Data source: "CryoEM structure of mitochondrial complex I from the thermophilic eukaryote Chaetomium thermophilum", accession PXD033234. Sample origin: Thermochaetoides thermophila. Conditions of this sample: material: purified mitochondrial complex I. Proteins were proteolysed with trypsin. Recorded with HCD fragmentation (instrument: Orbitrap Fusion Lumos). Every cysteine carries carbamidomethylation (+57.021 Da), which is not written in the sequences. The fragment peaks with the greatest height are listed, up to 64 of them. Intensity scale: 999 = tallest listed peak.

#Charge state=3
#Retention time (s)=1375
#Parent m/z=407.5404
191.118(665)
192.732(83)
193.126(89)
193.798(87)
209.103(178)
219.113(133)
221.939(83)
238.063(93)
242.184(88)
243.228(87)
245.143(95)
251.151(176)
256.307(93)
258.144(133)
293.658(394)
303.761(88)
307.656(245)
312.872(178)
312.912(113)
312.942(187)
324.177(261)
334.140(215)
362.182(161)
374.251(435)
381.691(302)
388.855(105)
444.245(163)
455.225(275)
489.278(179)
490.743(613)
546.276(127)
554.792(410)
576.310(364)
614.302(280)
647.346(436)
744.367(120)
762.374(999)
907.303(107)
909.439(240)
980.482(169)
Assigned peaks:
ion	m/z
y4	444.25
y6 +HY	744.37
b2 +HL	251.15
b5 +EPH	614.30
b5 2+	307.66
y2-H2O	258.14
b3-H2O	362.18
Sequence: HLEPHYPAEK
Match probability: 0.90
Other possibilities: none
Theoretical neutral mass: 1219.5986 Da
Precursor mass error: +0.7 ppm
Backbone bonds with an ion: 4 of 9
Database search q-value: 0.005
Measured neutral mass: 1219.599 Da